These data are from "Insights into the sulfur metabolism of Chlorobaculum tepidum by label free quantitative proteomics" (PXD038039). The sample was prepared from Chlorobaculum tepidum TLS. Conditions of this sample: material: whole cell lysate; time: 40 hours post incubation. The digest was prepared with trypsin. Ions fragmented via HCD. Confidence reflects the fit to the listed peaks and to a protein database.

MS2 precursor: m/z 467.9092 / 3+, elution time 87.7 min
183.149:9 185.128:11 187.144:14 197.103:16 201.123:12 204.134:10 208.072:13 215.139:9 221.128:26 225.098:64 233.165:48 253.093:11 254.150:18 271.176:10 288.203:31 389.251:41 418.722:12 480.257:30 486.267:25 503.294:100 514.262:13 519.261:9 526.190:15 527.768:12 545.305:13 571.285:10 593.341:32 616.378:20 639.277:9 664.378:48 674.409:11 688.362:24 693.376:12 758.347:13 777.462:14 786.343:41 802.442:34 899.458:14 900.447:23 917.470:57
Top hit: FLSHN[Deamidated]GEINTLR [99%]
PTMs: deamidation on N5 | Elemental formula: C61H96N18O20 | Precursor error: +0.7 ppm | Intensity explained: 65% | Bond coverage: 8 of 11 | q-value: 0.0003 | Protein match: Glutamate synthase [NADPH] large chain (gltB, Q8KFC6) | Order taken from the database: F1-L2, G6-E7, L11-R12
Peaks accounted for:
187.144  internal TL-CO
197.103  internal SH-CO
201.123  internal LS
215.139  internal TL
225.098  internal SH
233.165  a2
253.093  internal HN[Deamidated]
271.176  y2-NH3
288.203  y2
389.251  y3
486.267  y4-NH3
503.294  y4
527.768  y9²⁺
571.285  y10²⁺
616.378  y5
758.347  a7
786.343  b7
802.442  y7
899.458  y8-H2O
900.447  y8-NH3
917.470  y8